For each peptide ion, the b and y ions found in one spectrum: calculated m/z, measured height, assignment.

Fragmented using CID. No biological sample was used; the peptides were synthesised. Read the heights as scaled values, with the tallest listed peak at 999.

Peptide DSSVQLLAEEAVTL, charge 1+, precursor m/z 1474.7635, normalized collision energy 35
#1 (743.393,50) [b7]
#2 (814.430,150) [b8]
#3 (943.473,150) [b9]
#4 (958.546,100) [y9]
#5 (1072.516,200) [b10]
#6 (1143.553,649) [b11]
#7 (1242.621,999) [b12]
#8 (1343.669,350) [b13]

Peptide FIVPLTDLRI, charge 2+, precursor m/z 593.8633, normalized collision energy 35
#1 (261.160,400) [b2]
#2 (360.228,280) [b3]
#3 (401.287,30) [y3]
#4 (414.253,170) [y7++]
#5 (463.787,240) [y8++]
#6 (516.314,40) [y4]
#7 (528.316,30) [b9++]
#8 (570.365,30) [b5]
#9 (617.362,30) [y5]
#10 (671.413,10) [b6]
#11 (730.446,10) [y6]
#12 (786.440,20) [b7]
#13 (827.499,999) [y7]
#14 (926.567,160) [y8]

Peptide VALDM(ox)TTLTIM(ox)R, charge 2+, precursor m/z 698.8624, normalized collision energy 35
#1 (284.197,40) [b3]
#2 (322.154,190) [y2]
#3 (399.224,110) [b4]
#4 (435.238,270) [y3]
#5 (499.754,50) [y8++]
#6 (536.286,999) [y4]
#7 (546.259,90) [b5]
#8 (557.268,50) [y9++]
#9 (613.810,659) [y10++]
#10 (647.307,80) [b6]
#11 (649.370,500) [y5]
#12 (748.355,80) [b7]
#13 (750.418,360) [y6]
#14 (851.466,340) [y7]
#15 (861.439,300) [b8]
#16 (962.486,60) [b9]
#17 (998.501,260) [y8]
#18 (1075.570,40) [b10]
#19 (1113.528,310) [y9]
#20 (1222.606,50) [b11]
#21 (1226.612,70) [y10]

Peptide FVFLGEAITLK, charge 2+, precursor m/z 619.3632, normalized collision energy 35
#1 (247.144,280) [b2]
#2 (260.197,20) [y2]
#3 (361.245,210) [y3]
#4 (394.213,330) [b3]
#5 (474.329,130) [y4]
#6 (496.295,200) [y9++]
#7 (507.297,310) [b4]
#8 (545.366,80) [y5]
#9 (564.318,70) [b5]
#10 (674.408,120) [y6]
#11 (693.361,40) [b6]
#12 (731.430,979) [y7]
#13 (764.398,100) [b7]
#14 (844.514,300) [y8]
#15 (877.482,190) [b8]
#16 (978.529,30) [b9]
#17 (991.582,999) [y9]
#18 (1091.614,20) [b10]

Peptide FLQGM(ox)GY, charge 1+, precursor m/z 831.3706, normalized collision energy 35
#1 (261.160,30) [b2]
#2 (386.138,150) [y3]
#3 (389.218,230) [b3]
#4 (443.159,240) [y4]
#5 (446.240,100) [b4]
#6 (571.218,999) [y5]
#7 (593.275,859) [b5]
#8 (650.297,559) [b6]
#9 (684.302,100) [y6]

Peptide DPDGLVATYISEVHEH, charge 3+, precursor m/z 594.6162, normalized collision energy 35
#1 (213.087,103) [b2]
#2 (261.127,29) [y4++]
#3 (285.119,59) [y2]
#4 (325.648,29) [y5++]
#5 (328.114,191) [b3]
#6 (369.164,147) [y6++]
#7 (385.135,176) [b4]
#8 (422.178,206) [y3]
#9 (425.706,103) [y7++]
#10 (498.219,544) [b5]
#11 (507.238,264) [y8++]
#12 (521.247,308) [y4]
#13 (557.762,631) [y9++]
#14 (597.288,15) [b6]
#15 (642.815,837) [y11++]
#16 (650.289,250) [y5]
#17 (668.325,162) [b7]
#18 (699.357,397) [y12++]
#19 (727.867,955) [y13++]
#20 (737.321,940) [y6]
#21 (749.365,103) [b14++]
#22 (769.373,235) [b8]
#23 (785.381,999) [y14++]
#24 (813.886,103) [b15++]
#25 (833.907,44) [y15++]
#26 (850.405,279) [y7]
#27 (932.436,176) [b9]
#28 (1013.469,118) [y8]
#29 (1045.520,44) [b10]
#30 (1114.516,59) [y9]
#31 (1185.553,44) [y10]

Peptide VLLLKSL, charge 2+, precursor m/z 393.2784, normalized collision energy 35
#1 (213.160,410) [b2]
#2 (219.134,10) [y2]
#3 (287.202,20) [y5++]
#4 (326.244,80) [b3]
#5 (327.731,30) [b6++]
#6 (343.744,20) [y6++]
#7 (347.229,40) [y3]
#8 (439.328,20) [b4]
#9 (460.313,160) [y4]
#10 (573.397,999) [y5]
#11 (654.455,20) [b6]
#12 (686.481,40) [y6]

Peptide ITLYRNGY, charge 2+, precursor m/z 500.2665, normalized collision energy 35
#1 (182.081,310) [y1]
#2 (215.139,300) [b2]
#3 (239.103,40) [y2]
#4 (328.223,30) [b3]
#5 (336.659,20) [y5++]
#6 (353.146,60) [y3]
#7 (381.219,20) [b6++]
#8 (393.201,270) [y6++]
#9 (409.730,170) [b7++]
#10 (443.725,80) [y7++]
#11 (491.286,879) [b4]
#12 (509.247,140) [y4]
#13 (647.388,60) [b5]
#14 (672.310,420) [y5]
#15 (761.430,40) [b6]
#16 (785.394,999) [y6]
#17 (818.452,160) [b7]
#18 (886.442,150) [y7]

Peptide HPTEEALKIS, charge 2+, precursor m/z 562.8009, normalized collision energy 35
#1 (219.134,100) [y2]
#2 (235.119,450) [b2]
#3 (347.229,80) [y3]
#4 (445.745,50) [y8++]
#5 (453.738,90) [b8++]
#6 (460.313,20) [y4]
#7 (465.209,20) [b4]
#8 (494.271,370) [y9++]
#9 (510.280,999) [b9++]
#10 (531.350,50) [y5]
#11 (594.252,20) [b5]
#12 (660.393,20) [y6]
#13 (665.289,50) [b6]
#14 (778.373,460) [b7]
#15 (789.435,30) [y7]
#16 (890.483,330) [y8]
#17 (906.468,420) [b8]
#18 (987.536,140) [y9]

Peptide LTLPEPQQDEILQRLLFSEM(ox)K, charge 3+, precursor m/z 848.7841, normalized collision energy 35
#1 (761.919,10) [y12++]
#2 (996.017,250) [y16++]
#3 (1060.538,30) [y17++]
#4 (1109.065,999) [y18++]
#5 (1165.607,100) [y19++]
#6 (1216.130,10) [y20++]

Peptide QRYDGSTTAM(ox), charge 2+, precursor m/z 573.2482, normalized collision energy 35
#1 (166.053,258) [y1]
#2 (237.090,354) [y2]
#3 (285.167,97) [b2]
#4 (338.138,193) [y3]
#5 (439.186,161) [y4]
#6 (448.230,226) [b3]
#7 (455.207,32) [b8++]
#8 (490.725,419) [b9++]
#9 (509.219,32) [y9++]
#10 (526.218,97) [y5]
#11 (563.257,32) [b4]
#12 (583.239,64) [y6]
#13 (620.279,161) [b5]
#14 (698.266,193) [y7]
#15 (707.311,161) [b6]
#16 (808.358,258) [b7]
#17 (861.329,193) [y8]
#18 (909.406,354) [b8]
#19 (980.443,999) [b9]
#20 (1017.431,32) [y9]

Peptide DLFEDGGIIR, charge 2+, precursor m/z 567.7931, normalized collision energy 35
#1 (175.119,50) [y1]
#2 (229.118,260) [b2]
#3 (288.203,180) [y2]
#4 (376.187,220) [b3]
#5 (401.287,50) [y3]
#6 (453.738,999) [y8++]
#7 (458.309,80) [y4]
#8 (505.229,190) [b4]
#9 (510.280,20) [y9++]
#10 (515.330,250) [y5]
#11 (620.256,120) [b5]
#12 (630.357,460) [y6]
#13 (677.278,40) [b6]
#14 (734.299,30) [b7]
#15 (759.400,639) [y7]
#16 (847.383,120) [b8]
#17 (906.468,639) [y8]
#18 (960.467,100) [b9]